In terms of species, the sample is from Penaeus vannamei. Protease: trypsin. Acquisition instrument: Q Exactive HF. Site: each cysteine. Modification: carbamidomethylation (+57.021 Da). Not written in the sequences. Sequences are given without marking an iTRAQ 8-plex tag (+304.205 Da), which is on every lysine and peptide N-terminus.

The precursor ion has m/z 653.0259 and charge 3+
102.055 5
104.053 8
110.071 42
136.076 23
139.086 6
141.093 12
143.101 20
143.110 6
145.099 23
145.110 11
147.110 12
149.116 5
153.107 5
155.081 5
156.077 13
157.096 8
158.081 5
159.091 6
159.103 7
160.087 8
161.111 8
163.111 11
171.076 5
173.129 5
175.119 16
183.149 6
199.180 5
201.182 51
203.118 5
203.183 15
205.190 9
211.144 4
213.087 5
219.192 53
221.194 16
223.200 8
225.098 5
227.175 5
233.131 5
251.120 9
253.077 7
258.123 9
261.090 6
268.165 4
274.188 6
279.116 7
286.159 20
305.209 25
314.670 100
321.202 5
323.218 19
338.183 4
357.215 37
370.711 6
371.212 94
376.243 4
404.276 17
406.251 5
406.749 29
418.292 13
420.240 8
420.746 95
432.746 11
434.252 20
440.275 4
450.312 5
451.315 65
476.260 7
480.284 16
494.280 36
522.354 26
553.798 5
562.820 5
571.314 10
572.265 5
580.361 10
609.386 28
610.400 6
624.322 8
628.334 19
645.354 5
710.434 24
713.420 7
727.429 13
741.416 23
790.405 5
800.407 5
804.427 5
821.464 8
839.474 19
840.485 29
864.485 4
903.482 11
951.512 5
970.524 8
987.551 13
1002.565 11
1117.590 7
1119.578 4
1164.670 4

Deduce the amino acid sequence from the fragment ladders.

The precursor at m/z 653.0259, charge 3+, has a neutral mass of 1956.056 Da.

y series, read from the C-terminus, starting from water plus a proton (19.018):
y1 451.315: +432.297 = K(+304.21)
y2 522.354: +71.039 = A
y3 609.386: +87.032 = S
y4 710.434: +101.048 = T
y5 839.474: +129.040 = E
y6 970.524: +131.050 = M
y7 1117.590: +147.066 = F
Mass difference, last y ion to MH+: 839.47 = a gap of unknown composition

Reading the b ions from the N-terminus, with a proton (1.007) as the start:
b1 434.252: +433.245 = E with the terminal +304.21
b2 571.314: +137.062 = H
b3 628.334: +57.020 = G
b4 741.416: +113.082 = L/I
b5 840.485: +99.069 = V
b6 987.551: +147.066 = F

Match = EHGLVFMETSAK, mass (calc.) = 1956.060 Da. The mass differences alone cannot distinguish L from I.

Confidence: 99%
What each peak is: 102.055 immonium E; 104.053 immonium M; 110.071 immonium H; 251.120 int FM-CO; 261.090 int ME; 279.116 int FM; 286.159 b2^2; 305.209 tag ion; 314.670 b3^2; 371.212 b4^2; 420.240 y5^2; 420.746 b5^2; 434.252 b1; 451.315 y1; 494.280 b6^2; 522.354 y2; 571.314 b2; 609.386 y3; 624.322 b8^2; 628.334 b3; 710.434 y4; 713.420 a4; 741.416 b4; 821.464 y5-H2O; 839.474 y5; 840.485 b5; 970.524 y6; 987.551 b6; 1117.590 y7